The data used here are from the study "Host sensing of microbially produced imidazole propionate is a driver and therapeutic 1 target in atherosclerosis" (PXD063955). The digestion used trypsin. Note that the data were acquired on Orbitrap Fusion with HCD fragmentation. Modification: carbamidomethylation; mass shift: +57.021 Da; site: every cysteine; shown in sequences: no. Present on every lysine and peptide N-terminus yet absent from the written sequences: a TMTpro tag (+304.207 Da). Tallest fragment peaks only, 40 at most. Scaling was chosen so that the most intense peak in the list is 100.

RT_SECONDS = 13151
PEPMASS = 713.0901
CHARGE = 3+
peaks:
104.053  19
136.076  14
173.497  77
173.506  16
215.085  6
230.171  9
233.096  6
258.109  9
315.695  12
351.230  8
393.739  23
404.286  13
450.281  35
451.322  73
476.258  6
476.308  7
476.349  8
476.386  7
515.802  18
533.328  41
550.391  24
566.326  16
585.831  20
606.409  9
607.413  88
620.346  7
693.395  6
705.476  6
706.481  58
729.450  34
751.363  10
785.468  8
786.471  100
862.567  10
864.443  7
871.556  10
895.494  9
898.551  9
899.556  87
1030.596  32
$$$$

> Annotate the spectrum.
451.322: y1 +K | 550.391: y2 +V | 607.413: y3 +G | 706.481: y4 +V | 862.567: y6 +GV | 404.286: b1 +V | 533.328: b2 +E | 729.450: b4 +PV | 786.471: b5 +G | 899.556: b6 +L | 1030.596: b7 +M | 871.556: a6 | 215.085: int. MT-H2O | 233.096: int. MT | 104.053: Imm-M

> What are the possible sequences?
VEPVGLMTGSGVVGVK
Reliability: almost certain
Other candidates: none in contention

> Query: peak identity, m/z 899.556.
Ion b6 is the peak at m/z 899.556: the first 6 residues (VEPVGL), charge 1+.

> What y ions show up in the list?
y1, y2, y3, y4 and y6.

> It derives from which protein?
Multifunctional protein CAD (Cad, B2RQC6), residues 1247 to 1262.

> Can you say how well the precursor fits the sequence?
The expected m/z is 713.0897, making the error +0.5 ppm.